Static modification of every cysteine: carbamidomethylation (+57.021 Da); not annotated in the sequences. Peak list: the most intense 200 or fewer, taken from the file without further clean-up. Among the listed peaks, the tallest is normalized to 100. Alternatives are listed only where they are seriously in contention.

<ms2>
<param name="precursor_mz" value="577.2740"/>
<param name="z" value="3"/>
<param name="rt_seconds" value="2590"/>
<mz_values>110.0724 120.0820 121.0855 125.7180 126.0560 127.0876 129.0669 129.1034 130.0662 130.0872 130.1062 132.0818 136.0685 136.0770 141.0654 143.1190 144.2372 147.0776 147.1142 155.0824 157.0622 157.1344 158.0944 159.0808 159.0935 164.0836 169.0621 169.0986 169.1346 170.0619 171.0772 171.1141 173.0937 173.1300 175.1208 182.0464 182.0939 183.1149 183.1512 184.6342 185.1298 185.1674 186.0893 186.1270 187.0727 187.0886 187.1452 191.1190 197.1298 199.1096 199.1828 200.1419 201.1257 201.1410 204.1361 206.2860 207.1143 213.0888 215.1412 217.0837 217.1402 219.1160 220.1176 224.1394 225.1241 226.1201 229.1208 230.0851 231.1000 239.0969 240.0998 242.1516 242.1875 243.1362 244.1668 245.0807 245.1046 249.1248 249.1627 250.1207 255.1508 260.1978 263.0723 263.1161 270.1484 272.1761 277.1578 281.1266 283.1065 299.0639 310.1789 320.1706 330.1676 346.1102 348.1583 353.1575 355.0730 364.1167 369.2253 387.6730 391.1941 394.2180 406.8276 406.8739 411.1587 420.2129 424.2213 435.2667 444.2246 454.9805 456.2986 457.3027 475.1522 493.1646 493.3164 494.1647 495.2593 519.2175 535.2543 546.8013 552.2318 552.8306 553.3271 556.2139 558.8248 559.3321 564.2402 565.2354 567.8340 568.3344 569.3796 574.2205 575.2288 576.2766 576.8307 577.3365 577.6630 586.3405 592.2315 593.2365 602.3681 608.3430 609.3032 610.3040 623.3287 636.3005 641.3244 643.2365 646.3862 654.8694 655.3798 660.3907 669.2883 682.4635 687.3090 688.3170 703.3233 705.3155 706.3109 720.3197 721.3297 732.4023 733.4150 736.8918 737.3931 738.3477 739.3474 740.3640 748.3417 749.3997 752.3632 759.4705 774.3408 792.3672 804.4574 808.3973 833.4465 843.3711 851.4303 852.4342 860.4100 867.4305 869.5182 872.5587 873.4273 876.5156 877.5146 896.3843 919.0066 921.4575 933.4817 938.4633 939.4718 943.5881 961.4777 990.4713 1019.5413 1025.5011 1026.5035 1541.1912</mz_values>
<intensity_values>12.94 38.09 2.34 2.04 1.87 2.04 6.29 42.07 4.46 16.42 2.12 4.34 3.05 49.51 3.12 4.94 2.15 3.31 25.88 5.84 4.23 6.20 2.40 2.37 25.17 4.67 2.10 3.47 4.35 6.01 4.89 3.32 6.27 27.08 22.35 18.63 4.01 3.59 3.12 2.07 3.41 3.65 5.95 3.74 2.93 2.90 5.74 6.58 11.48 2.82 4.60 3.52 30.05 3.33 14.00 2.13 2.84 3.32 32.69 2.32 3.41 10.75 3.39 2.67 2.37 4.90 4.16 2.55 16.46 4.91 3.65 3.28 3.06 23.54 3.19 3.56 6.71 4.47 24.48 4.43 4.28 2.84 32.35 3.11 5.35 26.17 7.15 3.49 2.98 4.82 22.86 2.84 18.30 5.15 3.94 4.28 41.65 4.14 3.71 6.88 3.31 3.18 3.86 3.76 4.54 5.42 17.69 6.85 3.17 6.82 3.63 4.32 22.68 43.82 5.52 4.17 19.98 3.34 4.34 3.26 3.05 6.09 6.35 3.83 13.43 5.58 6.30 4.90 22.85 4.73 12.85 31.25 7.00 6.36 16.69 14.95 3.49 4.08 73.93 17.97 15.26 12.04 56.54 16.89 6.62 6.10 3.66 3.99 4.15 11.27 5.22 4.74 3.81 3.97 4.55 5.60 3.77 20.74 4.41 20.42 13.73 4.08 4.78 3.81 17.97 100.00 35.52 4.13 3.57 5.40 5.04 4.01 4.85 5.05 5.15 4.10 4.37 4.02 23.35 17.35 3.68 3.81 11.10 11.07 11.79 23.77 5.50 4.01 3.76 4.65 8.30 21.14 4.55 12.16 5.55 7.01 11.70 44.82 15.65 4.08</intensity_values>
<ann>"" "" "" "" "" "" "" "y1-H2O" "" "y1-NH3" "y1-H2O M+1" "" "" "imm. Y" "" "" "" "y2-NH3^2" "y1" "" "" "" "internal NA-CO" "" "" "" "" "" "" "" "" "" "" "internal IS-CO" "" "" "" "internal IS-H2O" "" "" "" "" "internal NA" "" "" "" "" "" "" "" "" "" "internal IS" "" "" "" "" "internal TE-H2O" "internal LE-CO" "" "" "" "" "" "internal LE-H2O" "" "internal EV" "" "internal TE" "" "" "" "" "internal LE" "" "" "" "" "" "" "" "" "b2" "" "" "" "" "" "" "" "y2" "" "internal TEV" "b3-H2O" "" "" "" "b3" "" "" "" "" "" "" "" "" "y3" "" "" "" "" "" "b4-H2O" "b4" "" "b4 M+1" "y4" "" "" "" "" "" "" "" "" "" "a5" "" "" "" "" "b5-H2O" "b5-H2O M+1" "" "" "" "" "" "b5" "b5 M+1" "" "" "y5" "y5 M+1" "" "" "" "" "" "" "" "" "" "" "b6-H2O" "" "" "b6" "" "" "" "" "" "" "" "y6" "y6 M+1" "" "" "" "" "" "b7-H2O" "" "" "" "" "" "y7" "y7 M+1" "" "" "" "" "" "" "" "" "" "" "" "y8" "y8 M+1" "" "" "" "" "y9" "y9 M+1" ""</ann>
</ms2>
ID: DM[+15.9949]TEVISSLENANYK
Conf.: firm, 99%
Next best: n/a
Modified residues: oxidation on M2; Chemical formula: C72H116N18O29S; From protein: Complement C2 (C2, P06681); Protein positions: 315-329; Observed mass: 1728.800 Da

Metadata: The sample analysed here came from Homo sapiens. Protein digestion was performed with trypsin. MS2 fragmentation method: HCD.